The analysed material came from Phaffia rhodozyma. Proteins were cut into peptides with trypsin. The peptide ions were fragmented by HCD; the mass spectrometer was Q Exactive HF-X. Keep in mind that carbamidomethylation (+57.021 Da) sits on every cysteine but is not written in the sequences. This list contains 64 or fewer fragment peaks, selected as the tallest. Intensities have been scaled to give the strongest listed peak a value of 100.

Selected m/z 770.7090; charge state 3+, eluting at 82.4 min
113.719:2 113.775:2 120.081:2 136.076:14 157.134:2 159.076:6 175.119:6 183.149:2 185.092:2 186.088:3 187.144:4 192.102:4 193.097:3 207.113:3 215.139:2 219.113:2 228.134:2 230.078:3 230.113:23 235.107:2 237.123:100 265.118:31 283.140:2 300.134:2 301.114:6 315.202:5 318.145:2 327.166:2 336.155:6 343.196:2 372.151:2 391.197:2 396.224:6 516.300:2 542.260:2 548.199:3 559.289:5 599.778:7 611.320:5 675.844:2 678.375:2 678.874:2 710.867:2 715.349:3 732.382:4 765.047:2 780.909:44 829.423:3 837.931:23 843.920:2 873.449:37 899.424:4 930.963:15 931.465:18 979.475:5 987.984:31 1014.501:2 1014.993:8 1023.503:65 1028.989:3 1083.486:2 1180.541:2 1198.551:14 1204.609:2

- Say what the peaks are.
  {"175.119": "y1 +R", "516.300": "y4 +ANR", "611.320": "y10²⁺", "675.844": "y11²⁺ +E", "780.909": "y13²⁺ +PL", "837.931": "y14²⁺ +N", "873.449": "y15²⁺ +A", "930.963": "y16²⁺ +D", "987.984": "y17²⁺ +N", "1023.503": "y18²⁺ +A", "265.118": "b2 +TY", "336.155": "b3 +A", "715.349": "y6-NH3", "1204.609": "y10-NH3", "829.423": "y14-NH3²⁺", "979.475": "y17-NH3²⁺", "1014.501": "y18-H2O²⁺", "1014.993": "y18-NH3²⁺", "318.145": "b3-H2O", "548.199": "b5-NH3", "237.123": "a2", "186.088": "AN internal", "207.113": "YA-CO internal", "230.078": "ND internal", "235.107": "YA internal", "283.140": "ANP internal", "301.114": "AND internal", "372.151": "ANDA internal", "396.224": "ANPL internal", "120.081": "immonium F", "136.076": "immonium Y", "931.465": "y16²⁺ iso1"}

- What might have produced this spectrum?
  TYANDANPLETFQLSEANRR
Confidence: 0.99
Other candidates: n/a

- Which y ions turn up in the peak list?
  y1, y4, y10, y11, y13, y14, y15, y16, y17 and y18.